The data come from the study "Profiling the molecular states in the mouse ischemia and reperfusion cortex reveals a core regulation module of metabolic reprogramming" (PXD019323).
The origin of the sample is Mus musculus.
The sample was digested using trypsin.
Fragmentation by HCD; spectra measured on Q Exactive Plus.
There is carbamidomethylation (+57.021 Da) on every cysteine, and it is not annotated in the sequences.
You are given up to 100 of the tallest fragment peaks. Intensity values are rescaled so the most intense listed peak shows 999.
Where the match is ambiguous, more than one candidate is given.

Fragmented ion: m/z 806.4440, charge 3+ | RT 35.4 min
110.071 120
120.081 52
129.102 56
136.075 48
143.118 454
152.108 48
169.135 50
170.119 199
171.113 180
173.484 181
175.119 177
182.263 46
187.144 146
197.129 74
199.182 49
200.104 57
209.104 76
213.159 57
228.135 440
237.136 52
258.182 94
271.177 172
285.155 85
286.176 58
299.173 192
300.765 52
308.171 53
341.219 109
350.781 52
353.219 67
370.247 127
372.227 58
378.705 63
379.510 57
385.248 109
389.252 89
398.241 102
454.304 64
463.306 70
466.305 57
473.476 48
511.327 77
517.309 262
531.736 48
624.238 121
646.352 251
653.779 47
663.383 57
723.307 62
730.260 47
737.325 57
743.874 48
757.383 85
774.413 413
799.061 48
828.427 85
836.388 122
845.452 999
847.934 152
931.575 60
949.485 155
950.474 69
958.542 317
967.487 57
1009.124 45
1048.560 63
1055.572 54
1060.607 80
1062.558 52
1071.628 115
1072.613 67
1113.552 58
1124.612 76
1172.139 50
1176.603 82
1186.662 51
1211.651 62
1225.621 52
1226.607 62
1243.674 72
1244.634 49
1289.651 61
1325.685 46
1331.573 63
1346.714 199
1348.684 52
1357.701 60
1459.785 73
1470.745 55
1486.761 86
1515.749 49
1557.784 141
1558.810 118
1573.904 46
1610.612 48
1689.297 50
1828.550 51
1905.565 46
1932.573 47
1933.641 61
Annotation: immonium H (110.071), a2 (143.118), b2 (171.113), y1 (175.119), internal AQ (200.104), internal HA (209.104), internal VI (213.159), b3 (228.135), internal VH (237.136), a4 (271.177), b4 (299.173), internal VHA (308.171), internal LGAV (341.219), a5 (370.247), y2-NH3 (372.227), y5-H2O^2 (378.705), y2 (389.252), b5 (398.241), internal ILVH (463.306), b6 (511.327), y3 (517.309), y4 (646.352), y12^2 (743.874), y5-NH3 (757.383), y5 (774.413), y6-NH3 (828.427), y6 (845.452), y14^2 (847.934), b10 (931.575), y7 (958.542), b11 (1060.607), y8 (1071.628), y21-NH3^2 (1172.139), y9 (1186.662), y10 (1243.674), b14 (1346.714), y11 (1357.701), b15 (1459.785), y12 (1486.761), y13 (1557.784)
Match: GLGAVILVHAENGDLIAQEQK[hydroxyisobutyryl]R (90%)
Modified residues: hydroxyisobutyrylation on K21
Elemental formula: C105H177N31O34
Theoretical neutral mass: 2416.3074 Da
Matched intensity: 61%
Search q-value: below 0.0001
Protein's organism: Mus musculus
Order taken from the database: G1-L2, L7-V8